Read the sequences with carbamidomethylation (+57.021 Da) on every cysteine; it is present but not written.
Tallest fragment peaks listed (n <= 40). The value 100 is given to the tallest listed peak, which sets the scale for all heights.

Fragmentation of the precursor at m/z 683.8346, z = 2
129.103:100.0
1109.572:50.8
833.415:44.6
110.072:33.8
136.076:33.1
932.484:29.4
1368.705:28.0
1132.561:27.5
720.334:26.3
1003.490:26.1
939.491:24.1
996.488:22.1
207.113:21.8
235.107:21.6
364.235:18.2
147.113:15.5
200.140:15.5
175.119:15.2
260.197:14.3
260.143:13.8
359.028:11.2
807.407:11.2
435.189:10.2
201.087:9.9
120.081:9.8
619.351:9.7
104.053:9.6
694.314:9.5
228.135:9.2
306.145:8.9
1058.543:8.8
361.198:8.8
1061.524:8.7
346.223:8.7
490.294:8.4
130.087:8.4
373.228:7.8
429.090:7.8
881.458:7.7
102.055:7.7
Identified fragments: 175.119 [y1 +R], 361.198 [y2 +W], 720.334 [y5 +TEE], 833.415 [y6 +L], 932.484 [y7 +V], 1061.524 [y8 +E], 1132.561 [y9 +A], 235.107 [b2 +YA], 306.145 [b3 +A], 435.189 [b4 +E], 207.113 [a2], 102.055 [imm E], 136.076 [imm Y]
Call: YAAEVLTEEWR 0.99
Modifications: none; Formula: C62H91N15O20; Theoretical neutral mass: 1365.6565 Da; Mass error: -1.3 ppm; Cleavages seen: 7 of 10; Measured neutral mass: 1365.655 Da

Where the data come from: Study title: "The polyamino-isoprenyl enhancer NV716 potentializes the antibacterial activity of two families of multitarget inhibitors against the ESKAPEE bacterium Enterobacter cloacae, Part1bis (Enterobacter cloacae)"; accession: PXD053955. Biological source: Enterobacter cloacae. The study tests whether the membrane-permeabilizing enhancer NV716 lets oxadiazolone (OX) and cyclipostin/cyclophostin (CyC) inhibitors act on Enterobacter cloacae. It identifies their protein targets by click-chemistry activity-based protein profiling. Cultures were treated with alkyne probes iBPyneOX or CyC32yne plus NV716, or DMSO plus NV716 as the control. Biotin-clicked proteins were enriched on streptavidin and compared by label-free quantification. Experimental condition: strain: ATCC 23355; material: cell lysate; extract: streptavidin enrichment of click-labelled proteins. Peptides were generated by digestion with trypsin. The instrument used was Q Exactive Plus. Where isotope peaks gave a fragment's charge, it was converted to its singly charged m/z.